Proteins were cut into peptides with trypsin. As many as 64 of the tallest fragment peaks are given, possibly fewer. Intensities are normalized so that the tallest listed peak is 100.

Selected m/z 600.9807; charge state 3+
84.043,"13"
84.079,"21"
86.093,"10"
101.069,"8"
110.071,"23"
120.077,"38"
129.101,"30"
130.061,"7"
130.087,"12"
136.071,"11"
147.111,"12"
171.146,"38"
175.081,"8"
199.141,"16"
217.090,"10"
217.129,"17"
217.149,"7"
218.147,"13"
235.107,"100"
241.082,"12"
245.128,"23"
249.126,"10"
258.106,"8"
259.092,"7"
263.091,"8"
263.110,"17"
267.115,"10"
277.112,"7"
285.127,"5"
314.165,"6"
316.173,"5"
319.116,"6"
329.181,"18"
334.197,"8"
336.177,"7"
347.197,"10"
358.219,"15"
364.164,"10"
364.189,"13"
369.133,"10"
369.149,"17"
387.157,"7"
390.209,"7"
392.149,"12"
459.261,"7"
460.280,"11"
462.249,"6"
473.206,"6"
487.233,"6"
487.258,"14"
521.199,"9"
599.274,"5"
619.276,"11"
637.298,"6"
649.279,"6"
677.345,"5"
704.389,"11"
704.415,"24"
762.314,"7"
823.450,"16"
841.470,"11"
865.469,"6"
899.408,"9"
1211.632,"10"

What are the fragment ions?
147.111: y1, 218.147: y2, 347.197: y3, 460.280: y4, 704.389: y6, 841.470: y7, 1211.632: y10, 199.141: b2, 314.165: b3, 129.101: y1-H2O, 130.087: y1-NH3, 329.181: y3-H2O, 823.450: y7-H2O, 171.146: a2, 84.043: immonium E-H2O, 84.079: immonium K-NH3, 86.093: immonium L/I, 101.069: immonium Q, 110.071: immonium H, 120.077: immonium F

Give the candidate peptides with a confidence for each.
VVDFEEQLHPFLEAK [confident]

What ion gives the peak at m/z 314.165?
The ion observed at m/z 314.165 is b3. It represents the first 3 residues (VVD), charge 1+.

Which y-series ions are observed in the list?
y1, y2, y3, y4, y6, y7 and y10.

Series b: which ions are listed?
b2 and b3.

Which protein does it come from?
ATP synthase subunit alpha (atpA, P55987, Helicobacter pylori), residues 454 to 468.